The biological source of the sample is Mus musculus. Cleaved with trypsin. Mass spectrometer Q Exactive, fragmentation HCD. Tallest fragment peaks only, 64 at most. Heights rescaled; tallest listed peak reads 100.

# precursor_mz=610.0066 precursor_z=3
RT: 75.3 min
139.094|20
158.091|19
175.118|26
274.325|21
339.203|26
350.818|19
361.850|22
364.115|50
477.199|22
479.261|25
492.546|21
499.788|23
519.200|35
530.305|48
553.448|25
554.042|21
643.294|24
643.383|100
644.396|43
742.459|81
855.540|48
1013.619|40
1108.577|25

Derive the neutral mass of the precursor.
1826.998 Da, which is the difference m/z − 1.00728 multiplied by 3.

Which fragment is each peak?
175.118: y1
530.305: y4
643.383: y5
742.459: y6
855.540: y7
1013.619: y9
364.115: b3
477.199: b4
158.091: y1-NH3
339.203: int. PLQ

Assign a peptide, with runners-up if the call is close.
SEM(ox)LPLQGTLVIQNLR
Certainty: 0.99

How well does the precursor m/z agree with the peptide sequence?
From the calculated m/z, 610.0047, an error of +3.0 ppm follows.

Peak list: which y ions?
y1, y4, y5, y6, y7 and y9.

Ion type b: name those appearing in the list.
b3 and b4.

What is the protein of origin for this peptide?
Immunoglobulin superfamily member 10 (Igsf10, Q3V1M1), residues 2552 to 2567.